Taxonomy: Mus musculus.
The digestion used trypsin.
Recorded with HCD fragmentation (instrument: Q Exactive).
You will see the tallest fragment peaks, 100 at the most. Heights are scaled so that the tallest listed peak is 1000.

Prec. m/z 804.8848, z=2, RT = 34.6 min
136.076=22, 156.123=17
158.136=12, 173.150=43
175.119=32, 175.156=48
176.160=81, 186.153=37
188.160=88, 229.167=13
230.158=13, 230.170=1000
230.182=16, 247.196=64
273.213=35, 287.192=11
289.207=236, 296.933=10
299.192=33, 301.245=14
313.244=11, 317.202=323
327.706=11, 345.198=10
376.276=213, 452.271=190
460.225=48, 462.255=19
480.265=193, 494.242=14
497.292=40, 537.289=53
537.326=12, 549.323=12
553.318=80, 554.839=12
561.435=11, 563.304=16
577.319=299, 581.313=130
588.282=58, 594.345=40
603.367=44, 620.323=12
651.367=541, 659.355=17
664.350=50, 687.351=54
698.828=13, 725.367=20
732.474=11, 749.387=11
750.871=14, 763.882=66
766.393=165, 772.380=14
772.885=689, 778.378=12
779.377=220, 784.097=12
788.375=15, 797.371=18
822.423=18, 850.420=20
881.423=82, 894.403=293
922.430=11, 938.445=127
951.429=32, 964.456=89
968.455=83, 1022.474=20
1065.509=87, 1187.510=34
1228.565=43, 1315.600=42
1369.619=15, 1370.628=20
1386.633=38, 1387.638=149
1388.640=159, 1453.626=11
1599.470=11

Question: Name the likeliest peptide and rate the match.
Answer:
1) (+229.16)-SYTM(+15.99)DDGW(+31.99)K(+229.16), 90%

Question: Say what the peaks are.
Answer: cleaved tag at 230.17; prec-CH4SO++ at 772.89; y3 at 651.37; b1 at 317.20; y2-NH3 at 577.32; b6-CH4SO at 894.40; a1 at 289.21; b5-CH4SO at 779.38; y1 at 376.28; b2 at 480.27; a2 at 452.27; y4 at 766.39; b3 at 581.31; y6-CH4SO at 964.46; y7-CH4SO at 1065.51; y5 at 881.42; a3 at 553.32; b4-CH4SO at 664.35; y8-CH4SO at 1228.57; y2 at 594.35; b7-CH4SO at 951.43; imm. Y at 136.08; b2-H2O at 462.26; b3-H2O at 563.30